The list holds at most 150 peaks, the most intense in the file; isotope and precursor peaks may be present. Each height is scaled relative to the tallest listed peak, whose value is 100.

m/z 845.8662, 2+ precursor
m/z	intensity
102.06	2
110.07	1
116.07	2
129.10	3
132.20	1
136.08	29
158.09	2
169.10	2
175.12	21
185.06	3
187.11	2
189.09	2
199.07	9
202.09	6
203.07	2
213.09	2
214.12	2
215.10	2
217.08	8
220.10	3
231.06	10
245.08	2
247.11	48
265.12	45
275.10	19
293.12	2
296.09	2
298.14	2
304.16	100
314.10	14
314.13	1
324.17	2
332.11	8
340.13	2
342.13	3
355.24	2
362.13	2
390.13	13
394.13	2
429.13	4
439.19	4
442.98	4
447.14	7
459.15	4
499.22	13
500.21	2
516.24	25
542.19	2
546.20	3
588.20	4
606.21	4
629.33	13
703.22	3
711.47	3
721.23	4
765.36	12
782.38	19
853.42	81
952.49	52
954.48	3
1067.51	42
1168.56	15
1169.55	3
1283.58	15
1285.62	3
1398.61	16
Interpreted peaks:
175.12 y1+
304.16 y2+
516.24 y4+
629.33 y5+
782.38 y6+
853.42 y7+
952.49 y8+
1067.51 y9+
1168.56 y10+
1283.58 y11+
1398.61 y12+
293.12 b2+
158.09 y1-NH3+
499.22 y4-NH3+
765.36 y6-NH3+
275.10 b2-H2O+
390.13 b3-H2O+
606.21 b5-H2O+
721.23 b6-H2O+
102.06 a1+
265.12 a2+
187.11 internal DV-CO
189.09 internal DT-CO
199.07 internal DT-H2O
203.07 internal DD-CO
213.09 internal PD
215.10 internal DV
217.08 internal DT
231.06 internal DD
245.08 internal DE
314.10 internal DDT-H2O
324.17 internal VAH(ox)
332.11 internal DDT
342.13 internal PDE
439.19 internal DVAH(ox)
447.14 internal DDTD
110.07 H immonium
136.08 Y immonium
Proposed sequence: EYDDTDVAH(ox)LPDER
ID confidence: 90%
PTMs: oxidation on H9; Molecular formula: C70H103N19O30; Theoretical neutral mass: 1689.7118 Da; Explained intensity: 84%; Source protein: Cytochrome C oxidase subunit II (cfpA, A0A0B7GZM6); Location: 372-385; Precursor neutral mass: 1689.718 Da

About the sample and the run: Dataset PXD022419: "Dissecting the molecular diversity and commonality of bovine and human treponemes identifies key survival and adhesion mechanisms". Proteins were digested with trypsin. Instrument = Q Exactive.